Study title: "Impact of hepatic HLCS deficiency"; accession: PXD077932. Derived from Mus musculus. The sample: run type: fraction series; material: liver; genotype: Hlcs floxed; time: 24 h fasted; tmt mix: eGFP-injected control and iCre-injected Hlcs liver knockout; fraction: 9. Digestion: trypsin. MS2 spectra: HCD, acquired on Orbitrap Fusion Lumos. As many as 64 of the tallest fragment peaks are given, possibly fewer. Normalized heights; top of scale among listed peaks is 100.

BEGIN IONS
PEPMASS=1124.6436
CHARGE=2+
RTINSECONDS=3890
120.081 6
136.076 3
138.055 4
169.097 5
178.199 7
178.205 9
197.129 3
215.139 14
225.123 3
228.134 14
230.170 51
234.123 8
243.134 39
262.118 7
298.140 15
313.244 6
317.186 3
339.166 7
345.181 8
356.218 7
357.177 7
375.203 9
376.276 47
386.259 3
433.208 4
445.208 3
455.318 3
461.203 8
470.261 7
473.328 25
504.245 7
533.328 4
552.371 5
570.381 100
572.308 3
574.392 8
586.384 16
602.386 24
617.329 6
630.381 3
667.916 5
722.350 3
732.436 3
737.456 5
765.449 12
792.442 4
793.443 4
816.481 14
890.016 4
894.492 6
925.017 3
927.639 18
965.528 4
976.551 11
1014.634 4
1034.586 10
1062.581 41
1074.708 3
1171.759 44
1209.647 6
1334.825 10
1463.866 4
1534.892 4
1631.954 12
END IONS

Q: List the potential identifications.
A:
1. IEINFPAEYPFK[+229.1629]PPK[+229.1629]	99%

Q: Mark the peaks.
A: 120.081 imm F; 136.076 imm Y; 169.097 PA internal; 215.139 a2; 225.123 b2-H2O; 228.134 IN internal; 230.170 whole tag; 234.123 NF-CO internal; 243.134 b2; 262.118 NF internal; 298.140 PAE internal; 339.166 EIN-H2O internal; 356.218 b3; 357.177 EIN internal; 375.203 INF internal; 376.276 y1; 445.208 FPAE internal; 455.318 y2-H2O; 461.203 PAEY internal; 470.261 b4; 473.328 y2; 504.245 EINF internal; 552.371 y3-H2O; 570.381 y3; 602.386 PFK[+229.1629] internal; 617.329 b5; 667.916 y7 2+; 732.436 y8 2+; 765.449 YPFK[+229.1629] internal; 816.481 y10 2+; 890.016 y11 2+; 927.639 y4; 1074.708 y5; 1171.759 y6; 1334.825 y7; 1463.866 y8; 1534.892 y9; 1631.954 y10

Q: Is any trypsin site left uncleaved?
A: None.

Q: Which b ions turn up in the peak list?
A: b2, b3, b4 and b5.